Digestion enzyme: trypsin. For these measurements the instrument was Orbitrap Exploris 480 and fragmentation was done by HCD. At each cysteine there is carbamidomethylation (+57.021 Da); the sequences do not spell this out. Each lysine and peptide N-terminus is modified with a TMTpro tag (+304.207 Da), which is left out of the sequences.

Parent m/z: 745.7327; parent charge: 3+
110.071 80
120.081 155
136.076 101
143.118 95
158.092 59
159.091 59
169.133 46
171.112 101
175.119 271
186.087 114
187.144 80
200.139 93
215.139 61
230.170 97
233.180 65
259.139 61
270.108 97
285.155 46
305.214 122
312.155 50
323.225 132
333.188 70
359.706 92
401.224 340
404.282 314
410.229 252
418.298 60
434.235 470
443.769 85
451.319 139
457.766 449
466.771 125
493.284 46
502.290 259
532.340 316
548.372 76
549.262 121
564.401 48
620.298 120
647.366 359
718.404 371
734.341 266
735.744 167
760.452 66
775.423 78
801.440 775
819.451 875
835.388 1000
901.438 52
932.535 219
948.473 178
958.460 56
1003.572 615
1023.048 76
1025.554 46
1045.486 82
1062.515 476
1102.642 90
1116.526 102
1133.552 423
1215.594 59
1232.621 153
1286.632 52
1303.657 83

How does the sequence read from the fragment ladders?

Precursor m/z 745.7327, charge 3+, neutral mass 2234.176 Da.

With water plus a proton (19.018) as the starting point, the y ladder from the C-terminus reads:
y1 175.119: +156.101 = R
y? 434.235: +259.116 = a mass that would fit C(+57.02) + V, or M + Q
y? 549.262: +115.027 = D
y? 620.298: +71.036 = A
y? 734.341: +114.043 = N
y? 835.388: +101.047 = T
y? 948.473: +113.085 = L/I
y? 1062.515: +114.042 = N
y? 1133.552: +71.037 = A
y? 1232.621: +99.069 = V
y? 1303.657: +71.036 = A
How far from the last y ion to MH+? 931.53 = unidentified residues

From a start of one proton (1.007), the b ions read from the N-terminal end:
b1 404.282: +403.275 = V with the terminal +304.21
b2 532.340: +128.058 = Q
b3 647.366: +115.026 = perhaps D
b4 718.404: +71.038 = A
b5 819.451: +101.047 = T
b6 932.535: +113.084 = L/I
b7 1003.572: +71.037 = A
b8 1102.642: +99.070 = V

Reading, N- to C-terminus: VQ<115.026>ATLAVANLTNAD<259.116>R (unresolved stretches are given as masses). Any L could be I.

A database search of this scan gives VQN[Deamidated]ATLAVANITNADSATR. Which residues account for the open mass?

Gap 115.026 -> N[Deamidated] (115.027)
Gap 259.116 -> SAT (259.117)
Total: 2234.183 Da calculated, 2234.176 Da from the precursor.

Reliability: 98%
Annotated peaks:
mz,ion
835.388,y8
819.451,b5
801.440,b5-H2O
1003.572,b7
1062.515,y10
434.235,y4
1133.552,y11
718.404,b4
647.366,b3
532.340,b2
404.282,b1
175.119,y1
734.341,y7
932.535,b6
948.473,y9
1232.621,y12
305.214,cleaved tag
549.262,y5
620.298,y6
186.087,int. AN
1116.526,y11-NH3
171.112,int. AV
143.118,int. AV-CO
1102.642,b8
1303.657,y13
1045.486,y10-NH3
187.144,int. TL-CO
215.139,int. TL
259.139,y2-NH3
158.092,y1-NH3
1215.594,y12-NH3
1286.632,y13-NH3
285.155,int. VAN